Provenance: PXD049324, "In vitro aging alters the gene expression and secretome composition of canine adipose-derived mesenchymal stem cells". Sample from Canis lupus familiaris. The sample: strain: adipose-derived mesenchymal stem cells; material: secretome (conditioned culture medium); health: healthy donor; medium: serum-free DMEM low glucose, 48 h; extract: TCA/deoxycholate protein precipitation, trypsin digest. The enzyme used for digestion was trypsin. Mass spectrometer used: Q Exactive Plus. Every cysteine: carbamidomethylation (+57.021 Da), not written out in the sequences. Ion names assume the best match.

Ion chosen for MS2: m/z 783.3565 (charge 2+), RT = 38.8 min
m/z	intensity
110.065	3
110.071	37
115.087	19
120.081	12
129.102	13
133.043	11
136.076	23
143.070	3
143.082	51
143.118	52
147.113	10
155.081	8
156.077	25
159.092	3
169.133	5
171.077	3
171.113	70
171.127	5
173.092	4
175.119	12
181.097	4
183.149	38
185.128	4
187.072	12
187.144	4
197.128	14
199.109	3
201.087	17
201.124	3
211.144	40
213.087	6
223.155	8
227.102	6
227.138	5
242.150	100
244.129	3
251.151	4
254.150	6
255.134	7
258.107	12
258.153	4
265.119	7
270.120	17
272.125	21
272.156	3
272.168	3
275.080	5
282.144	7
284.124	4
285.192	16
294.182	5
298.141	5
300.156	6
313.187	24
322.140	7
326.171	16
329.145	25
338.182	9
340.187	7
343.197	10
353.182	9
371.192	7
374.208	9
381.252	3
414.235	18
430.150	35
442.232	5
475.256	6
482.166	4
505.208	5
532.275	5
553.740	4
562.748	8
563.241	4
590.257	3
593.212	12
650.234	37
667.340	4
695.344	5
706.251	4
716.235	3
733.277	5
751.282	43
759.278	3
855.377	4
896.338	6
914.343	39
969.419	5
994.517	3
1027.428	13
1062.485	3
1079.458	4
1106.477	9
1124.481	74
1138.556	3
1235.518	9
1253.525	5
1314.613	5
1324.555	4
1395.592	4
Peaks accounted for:
y_1+ 156.08
y_2+ 270.12
y_3+ 430.15
y_4+ 593.21
y_5+ 650.23
y_6+ 751.28
y_7+ 914.34
y_8+ 1027.43
y_9+ 1124.48
y_9++ 562.75
y_10+ 1253.53
y_11+ 1324.56
y_12+ 1395.59
b_2+ 171.11
b_3+ 242.15
b_4+ 313.19
b_5+ 442.23
y_6-H2O+ 733.28
y_7-H2O+ 896.34
y_8-H2O++ 505.21
y_9-H2O+ 1106.48
y_9-H2O++ 553.74
y_10-H2O+ 1235.52
a_2+ 143.12
a_4+ 285.19
a_5+ 414.24
internal-AA-CO 115.09
internal-AA 143.08
internal-AE-CO 173.09
internal-PL-CO 183.15
internal-IA 185.13
internal-EP-CO 199.11
internal-AE 201.09
internal-PL 211.14
internal-EP 227.10
internal-YT 265.12
internal-AAE 272.13
internal-CN 275.08
internal-AEP 298.14
internal-YTG 322.14
internal-EPL 340.19
internal-PLY 374.21
internal-PLYT 475.26
internal-TGYC 482.17
internal-PLYTG 532.28
internal-PLYTGY 695.34
imm(H) 110.07
imm(C(cam)) 133.04
imm(Y) 136.08
Top hit: GIAAEPLYTGYCNH
Posterior probability: 99%
Modified residues: only the fixed ones
Calculated mass: 1564.6980 Da
Error: +0.3 ppm
Intensity explained: 75%
Bonds covered: 12 of 13
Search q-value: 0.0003
Precursor neutral mass: 1564.698 Da